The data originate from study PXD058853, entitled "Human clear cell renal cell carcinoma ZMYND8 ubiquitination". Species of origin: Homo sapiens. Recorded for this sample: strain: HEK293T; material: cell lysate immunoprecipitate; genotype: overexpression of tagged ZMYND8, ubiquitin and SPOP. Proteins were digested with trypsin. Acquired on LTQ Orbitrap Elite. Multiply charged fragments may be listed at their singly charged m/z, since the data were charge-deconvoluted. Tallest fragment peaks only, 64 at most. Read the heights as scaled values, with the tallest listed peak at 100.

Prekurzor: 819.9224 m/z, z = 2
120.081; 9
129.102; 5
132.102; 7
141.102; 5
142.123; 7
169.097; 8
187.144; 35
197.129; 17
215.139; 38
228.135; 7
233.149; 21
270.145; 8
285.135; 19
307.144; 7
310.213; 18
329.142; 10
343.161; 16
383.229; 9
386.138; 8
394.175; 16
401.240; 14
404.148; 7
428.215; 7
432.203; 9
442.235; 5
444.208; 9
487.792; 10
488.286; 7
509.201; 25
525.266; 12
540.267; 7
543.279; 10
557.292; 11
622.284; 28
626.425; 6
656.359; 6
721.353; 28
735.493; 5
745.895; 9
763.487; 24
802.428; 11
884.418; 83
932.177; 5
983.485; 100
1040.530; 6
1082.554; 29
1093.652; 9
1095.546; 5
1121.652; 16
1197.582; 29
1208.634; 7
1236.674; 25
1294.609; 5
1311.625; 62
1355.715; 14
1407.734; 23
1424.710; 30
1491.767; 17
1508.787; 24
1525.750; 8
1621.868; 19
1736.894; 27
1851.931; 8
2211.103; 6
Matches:
#1 ITINDVVYVIDSC[+57.0215]K: firm
PTMs: carbamidomethylation on C13
Chemical formula: C72H119N17O24S
Calculated monoisotopic mass: 1637.8335 Da
Precursor mass error: -2.0 ppm
Matched intensity: 58%
Backbone bonds with an ion: 12 of 13
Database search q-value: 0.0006
From protein: ATP-dependent RNA helicase A (DHX9, Q08211)
Residues: 720-733
Order taken from the database: C13-K14
Marked peaks:
307.144 → y2
394.175 → y3
509.201 → y4
622.284 → y5
721.353 → y6
884.418 → y7
983.485 → y8
1082.554 → y9
1197.582 → y10
1311.625 → y11
1424.710 → y12
1525.750 → y13
215.139 → b2
557.292 → b5
656.359 → b6
129.102 → y1-H2O
1294.609 → y11-NH3
197.129 → b2-H2O
310.213 → b3-H2O
540.267 → b5-NH3
187.144 → a2
228.135 → int(IN)
343.161 → int(IND)
428.215 → int(NDVV)
444.208 → int(TIND)